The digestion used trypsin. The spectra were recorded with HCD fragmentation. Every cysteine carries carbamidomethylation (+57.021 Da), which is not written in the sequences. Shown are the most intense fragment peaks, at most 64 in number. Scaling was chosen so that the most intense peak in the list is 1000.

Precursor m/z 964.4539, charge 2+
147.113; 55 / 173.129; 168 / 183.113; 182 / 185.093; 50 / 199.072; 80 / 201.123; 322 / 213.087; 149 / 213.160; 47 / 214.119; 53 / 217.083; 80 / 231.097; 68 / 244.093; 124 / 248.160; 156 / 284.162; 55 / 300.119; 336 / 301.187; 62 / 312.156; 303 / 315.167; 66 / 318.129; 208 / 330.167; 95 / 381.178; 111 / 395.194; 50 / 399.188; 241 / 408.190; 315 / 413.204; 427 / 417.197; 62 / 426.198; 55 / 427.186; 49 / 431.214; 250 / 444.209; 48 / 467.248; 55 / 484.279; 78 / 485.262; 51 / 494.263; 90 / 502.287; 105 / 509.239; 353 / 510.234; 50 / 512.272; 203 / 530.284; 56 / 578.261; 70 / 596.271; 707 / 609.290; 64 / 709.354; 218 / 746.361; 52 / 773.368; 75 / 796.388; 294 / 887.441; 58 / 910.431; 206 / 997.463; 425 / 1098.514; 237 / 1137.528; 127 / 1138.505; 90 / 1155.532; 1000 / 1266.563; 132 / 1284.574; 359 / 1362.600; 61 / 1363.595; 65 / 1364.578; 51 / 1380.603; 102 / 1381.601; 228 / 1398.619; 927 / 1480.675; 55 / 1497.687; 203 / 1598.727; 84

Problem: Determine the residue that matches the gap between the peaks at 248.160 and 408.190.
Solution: That is a gap of 160.030, so it matches cysteine (C) with carbamidomethylation (residue mass 160.031).

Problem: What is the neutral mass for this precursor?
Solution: The expression (m/z − 1.00728) × 2 evaluates to 1926.893 Da.

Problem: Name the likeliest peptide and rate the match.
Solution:
1. LSETVNEGTSNSLSTCTK | 99%

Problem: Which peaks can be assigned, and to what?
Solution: 147.113 y1 +K, 248.160 y2 +T, 408.190 y3 +C, 509.239 y4 +T, 596.271 y5 +S, 709.354 y6 +L, 796.388 y7 +S, 910.431 y8 +N, 997.463 y9 +S, 1098.514 y10 +T, 1155.532 y11 +G, 1284.574 y12 +E, 1398.619 y13 +N, 1497.687 y14 +V, 1598.727 y15 +T, 201.123 b2 +LS, 330.167 b3 +E, 431.214 b4 +T, 530.284 b5 +V, 773.368 b7 +NE, 1137.528 y11-H2O, 1138.505 y11-NH3, 1266.563 y12-H2O, 1380.603 y13-H2O, 1381.601 y13-NH3, 183.113 b2-H2O, 312.156 b3-H2O, 413.204 b4-H2O, 512.272 b5-H2O, 173.129 a2, 502.287 a5, 199.072 internal-SE-H2O, 213.087 internal-ET-H2O, 214.119 internal-VN, 217.083 internal-SE, 231.097 internal-ET, 244.093 internal-NE, 300.119 internal-SET-H2O, 315.167 internal-TVN, 318.129 internal-SET, 417.197 internal-SETV, 444.209 internal-ETVN

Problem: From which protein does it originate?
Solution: Ankyrin repeat domain-containing protein 17 (Ankrd17, Q99NH0), residues 1671 to 1688.

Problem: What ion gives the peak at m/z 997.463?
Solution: The signal at m/z 997.463 is annotated y9: the last 9 residues (SNSLSTCTK), charge 1+.